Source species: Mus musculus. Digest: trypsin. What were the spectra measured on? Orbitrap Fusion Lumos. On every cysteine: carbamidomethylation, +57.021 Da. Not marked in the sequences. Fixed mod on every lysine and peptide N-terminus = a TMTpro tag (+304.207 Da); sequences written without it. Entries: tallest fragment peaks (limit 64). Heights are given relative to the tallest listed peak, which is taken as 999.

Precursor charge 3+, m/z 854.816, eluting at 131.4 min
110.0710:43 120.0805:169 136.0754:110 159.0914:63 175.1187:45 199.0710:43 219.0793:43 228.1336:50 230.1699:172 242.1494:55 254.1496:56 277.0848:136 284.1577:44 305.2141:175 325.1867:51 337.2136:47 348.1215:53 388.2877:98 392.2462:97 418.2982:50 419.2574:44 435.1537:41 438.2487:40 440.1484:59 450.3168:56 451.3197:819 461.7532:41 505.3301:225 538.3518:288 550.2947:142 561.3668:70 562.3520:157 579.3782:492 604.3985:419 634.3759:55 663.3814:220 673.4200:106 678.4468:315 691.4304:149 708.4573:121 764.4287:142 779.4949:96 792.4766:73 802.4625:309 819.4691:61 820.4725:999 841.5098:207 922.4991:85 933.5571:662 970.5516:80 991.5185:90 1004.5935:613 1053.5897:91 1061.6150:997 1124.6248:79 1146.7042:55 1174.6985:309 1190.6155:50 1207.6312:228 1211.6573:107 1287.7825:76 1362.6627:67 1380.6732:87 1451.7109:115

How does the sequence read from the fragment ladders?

At charge 3+, a precursor m/z of 854.816 gives a neutral mass of 2561.426 Da.

The y series goes from the C-terminus, and its starting value is water plus a proton (19.018):
y1 451.3197: +432.3019 = K(+304.21)
y2 579.3782: +128.0585 = Q
y3 678.4468: +99.0686 = V
y4 841.5098: +163.0630 = Y
y5 970.5516: +129.0418 = E
From the last y ion to the whole peptide (MH+): 1591.88 = a gap, not read here

The b-ion series, read from the N-terminus, with a start of 1.007 (one proton):
b1 392.2462: +391.2389 = S with the terminal +304.21
b2 505.3301: +113.0839 = L/I
b3 604.3985: +99.0684 = V
b4 691.4304: +87.0319 = S
b5 820.4725: +129.0421 = E
b6 933.5571: +113.0846 = L/I
b7 1004.5935: +71.0364 = A
b8 1061.6150: +57.0215 = G
b9 1174.6985: +113.0835 = L/I
b10 1287.7825: +113.0840 = L/I

Across the two ladders, b 1287.7825 to the complement of y 970.5516: 305.11 = a gap, not read here

Result: SLVSELAGLL[305.11 Da]EYVQK, incomplete where a mass is shown. Leu and Ile weigh the same, so both are written L.

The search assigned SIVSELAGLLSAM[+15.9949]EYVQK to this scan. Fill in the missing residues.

305.11 Da is SAM[+15.9949], whose residues add up to 305.105.
Peptide mass: 2561.427 Da (calculated).

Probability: 0.99
Fragment annotation: imm(Y) = 136.08, int AM[+15.9949] = 219.08, int VQ = 228.13, int LAG = 242.15, int M[+15.9949]E = 277.08, cleaved tag = 305.21, int AM[+15.9949]E = 348.12, b1 = 392.25, int SAM[+15.9949]E = 435.15, int M[+15.9949]EY = 440.15, y1 = 451.32, b2 = 505.33, y6-H2O++ = 550.29, y2-H2O = 561.37, y2-NH3 = 562.35, y2 = 579.38, b3 = 604.40, b4-H2O = 673.42, y3 = 678.45, b4 = 691.43, a5 = 792.48, b5-H2O = 802.46, b5 = 820.47, y4 = 841.51, b6 = 933.56, y5 = 970.55, b7 = 1004.59, y6-CH4SO = 1053.59, b8 = 1061.62, y7-CH4SO = 1124.62, a9 = 1146.70, b9 = 1174.70, y8-CH4SO = 1211.66, b10 = 1287.78